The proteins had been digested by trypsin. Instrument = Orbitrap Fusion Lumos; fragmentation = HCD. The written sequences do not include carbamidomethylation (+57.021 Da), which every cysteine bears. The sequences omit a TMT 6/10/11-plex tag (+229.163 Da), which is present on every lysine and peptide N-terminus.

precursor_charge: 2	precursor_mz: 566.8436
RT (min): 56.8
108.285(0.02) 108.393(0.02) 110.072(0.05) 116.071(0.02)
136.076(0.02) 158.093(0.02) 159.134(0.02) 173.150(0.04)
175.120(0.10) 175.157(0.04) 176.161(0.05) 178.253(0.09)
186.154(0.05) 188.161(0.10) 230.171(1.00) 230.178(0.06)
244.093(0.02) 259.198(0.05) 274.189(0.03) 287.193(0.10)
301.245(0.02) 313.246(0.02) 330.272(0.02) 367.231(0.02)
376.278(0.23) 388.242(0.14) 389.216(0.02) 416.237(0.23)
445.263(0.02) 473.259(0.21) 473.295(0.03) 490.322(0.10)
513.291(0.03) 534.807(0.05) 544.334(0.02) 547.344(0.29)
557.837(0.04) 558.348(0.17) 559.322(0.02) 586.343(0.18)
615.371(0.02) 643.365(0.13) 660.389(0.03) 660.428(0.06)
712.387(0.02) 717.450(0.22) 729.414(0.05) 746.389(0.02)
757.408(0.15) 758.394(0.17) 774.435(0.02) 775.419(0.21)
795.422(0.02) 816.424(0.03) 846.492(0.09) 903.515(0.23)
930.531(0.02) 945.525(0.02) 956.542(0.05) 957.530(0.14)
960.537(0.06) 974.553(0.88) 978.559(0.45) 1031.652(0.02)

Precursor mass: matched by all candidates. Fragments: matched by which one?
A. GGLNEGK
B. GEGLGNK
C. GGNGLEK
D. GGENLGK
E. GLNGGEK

It's B: GEGLGNK.

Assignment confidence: high
Annotated peaks: y1 = 376.278, y2 = 490.322, y3 = 547.344, y4 = 660.428, y5 = 717.450, y6 = 846.492, b1 = 287.193, b2 = 416.237, b3 = 473.259, b4 = 586.343, b5 = 643.365, b6 = 757.408, y2-NH3 = 473.295, a1 = 259.198, a2 = 388.242, a3 = 445.263, a4 = 558.348, a5 = 615.371, a6 = 729.414, p-H2O 2+ = 557.837, intact tag = 230.171